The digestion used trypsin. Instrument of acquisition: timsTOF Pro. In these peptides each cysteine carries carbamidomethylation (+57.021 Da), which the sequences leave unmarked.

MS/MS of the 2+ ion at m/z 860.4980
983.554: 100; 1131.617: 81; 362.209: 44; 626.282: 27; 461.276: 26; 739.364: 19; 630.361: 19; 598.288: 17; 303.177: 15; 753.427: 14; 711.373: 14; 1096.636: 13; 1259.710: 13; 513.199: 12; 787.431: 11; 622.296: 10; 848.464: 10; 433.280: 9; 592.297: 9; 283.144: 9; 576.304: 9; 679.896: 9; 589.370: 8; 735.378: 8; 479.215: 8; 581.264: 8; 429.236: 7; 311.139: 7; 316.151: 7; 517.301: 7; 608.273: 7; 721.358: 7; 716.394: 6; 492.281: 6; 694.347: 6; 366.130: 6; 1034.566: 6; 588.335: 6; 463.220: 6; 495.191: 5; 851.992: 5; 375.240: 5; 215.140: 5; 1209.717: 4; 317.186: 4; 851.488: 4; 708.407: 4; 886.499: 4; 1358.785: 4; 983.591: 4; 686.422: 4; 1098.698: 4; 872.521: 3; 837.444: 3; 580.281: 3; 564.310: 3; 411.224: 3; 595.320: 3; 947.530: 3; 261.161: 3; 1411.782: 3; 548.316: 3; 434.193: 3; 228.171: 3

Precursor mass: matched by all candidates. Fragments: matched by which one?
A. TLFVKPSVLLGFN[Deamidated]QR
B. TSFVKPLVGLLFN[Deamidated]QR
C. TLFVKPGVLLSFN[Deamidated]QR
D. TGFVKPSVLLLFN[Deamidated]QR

A. Matching b and y ions: 19 for A, 4 for B, 13 for C and 2 for D.

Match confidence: 90%
Peaks accounted for: 303.177: y2; 622.296: y5; 735.378: y6; 848.464: y7; 947.530: y8; 1034.566: y9; 1131.617: y10; 1259.710: y11; 630.361: y11^2; 1358.785: y12; 679.896: y12^2; 753.427: y13^2; 215.140: b2; 362.209: b3; 461.276: b4; 589.370: b5; 686.422: b6; 872.521: b8; 1098.698: b10; 433.280: a4; 851.488: prec-H2O^2; 851.992: prec-NH3^2; 228.171: int VK; 261.161: int LF; 375.240: int FVK